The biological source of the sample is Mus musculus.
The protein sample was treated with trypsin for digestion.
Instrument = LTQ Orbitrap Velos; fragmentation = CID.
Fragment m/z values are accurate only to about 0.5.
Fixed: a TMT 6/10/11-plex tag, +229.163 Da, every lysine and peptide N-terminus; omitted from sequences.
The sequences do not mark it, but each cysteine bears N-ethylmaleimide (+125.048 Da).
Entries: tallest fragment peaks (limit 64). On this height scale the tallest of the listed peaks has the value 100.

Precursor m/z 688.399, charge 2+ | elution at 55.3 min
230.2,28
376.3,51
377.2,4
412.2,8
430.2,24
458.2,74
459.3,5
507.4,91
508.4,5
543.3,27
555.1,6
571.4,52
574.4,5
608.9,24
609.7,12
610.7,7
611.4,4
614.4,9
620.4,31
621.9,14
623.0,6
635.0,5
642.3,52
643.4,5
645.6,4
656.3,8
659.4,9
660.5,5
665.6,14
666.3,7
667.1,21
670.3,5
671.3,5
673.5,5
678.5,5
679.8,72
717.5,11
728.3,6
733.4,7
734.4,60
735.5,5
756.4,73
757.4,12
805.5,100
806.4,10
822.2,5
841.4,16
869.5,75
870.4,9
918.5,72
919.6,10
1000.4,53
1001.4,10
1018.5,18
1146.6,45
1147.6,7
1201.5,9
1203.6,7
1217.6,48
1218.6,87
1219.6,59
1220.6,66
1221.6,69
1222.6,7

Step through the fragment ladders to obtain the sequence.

The neutral mass is 1374.783 Da for the 2+ precursor at m/z 688.399.

Starting from water plus a proton (19.018), the y series reads from the C-terminus:
y1 376.3: +357.3 = K(+229.16)
y2 507.4: +131.1 = M
y3 620.4: +113.0 = L/I
y4 734.4: +114.0 = N
y5 805.5: +71.1 = A
y6 918.5: +113.0 = L/I
Final y -> MH+: 457.3 = C(+125.05) with the terminal +229.16

b ladder, read from the N-terminal end, beginning with a proton (1.007):
b1 458.2: +457.2 = C(+125.05) with the terminal +229.16
b2 571.4: +113.2 = L/I
b3 642.3: +70.9 = A
b4 756.4: +114.1 = N
b5 869.5: +113.1 = L/I
b6 1000.4: +130.9 = M
Remaining mass between the last b ion and MH+ - H2O: 357.4 = K(+229.16)

The spectrum matches CIANIMK, whose calculated mass is 1374.777 Da. Caveat: nothing in these steps tells L from I.

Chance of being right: 99%
Ions assigned: {"376.3": "y1", "507.4": "y2", "620.4": "y3", "734.4": "y4", "805.5": "y5", "918.5": "y6", "458.2": "b1", "571.4": "b2", "642.3": "b3", "756.4": "b4", "869.5": "b5", "1000.4": "b6", "717.5": "y4-NH3", "430.2": "a1", "543.3": "a2", "614.4": "a3", "728.3": "a4", "841.4": "a5", "679.8": "parent-H2O(2+)", "377.2": "y1 iso1", "459.3": "b1 iso1", "508.4": "y2 iso1", "643.4": "b3 iso1", "735.5": "y4 iso1", "757.4": "b4 iso1", "806.4": "y5 iso1", "870.4": "b5 iso1", "919.6": "y6 iso1", "1001.4": "b6 iso1"}